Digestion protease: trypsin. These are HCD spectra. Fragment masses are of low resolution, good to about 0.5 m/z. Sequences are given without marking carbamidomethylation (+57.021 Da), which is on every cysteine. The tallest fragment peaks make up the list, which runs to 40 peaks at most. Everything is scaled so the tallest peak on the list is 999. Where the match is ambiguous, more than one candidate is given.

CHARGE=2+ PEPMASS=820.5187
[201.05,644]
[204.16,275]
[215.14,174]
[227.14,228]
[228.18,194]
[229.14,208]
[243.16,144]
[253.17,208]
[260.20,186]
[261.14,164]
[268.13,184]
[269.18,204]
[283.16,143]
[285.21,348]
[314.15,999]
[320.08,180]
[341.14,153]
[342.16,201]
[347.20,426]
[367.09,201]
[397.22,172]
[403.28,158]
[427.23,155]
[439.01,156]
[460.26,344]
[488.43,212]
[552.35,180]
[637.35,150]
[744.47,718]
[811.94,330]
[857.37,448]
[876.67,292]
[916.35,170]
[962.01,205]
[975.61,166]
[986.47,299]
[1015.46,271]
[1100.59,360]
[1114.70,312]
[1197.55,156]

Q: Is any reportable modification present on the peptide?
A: No reportable modification.

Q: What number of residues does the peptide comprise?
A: 15 residues long.

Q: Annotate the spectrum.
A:
ion	m/z
y2	204.16
y5	552.35
b7^2	403.28
b8	876.67
b8^2	439.01
b9	975.61
b9^2	488.43
b2-NH3	253.17
y3 or b3	367.09
y12^2 or b12^2	637.35
precursor-H2O^2	811.94

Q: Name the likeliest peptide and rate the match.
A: LRPLIVLAVLNAYGK
Match probability: 99%

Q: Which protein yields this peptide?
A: Farnesyl diphosphate synthase (ispA, P54383), residues 48 to 62.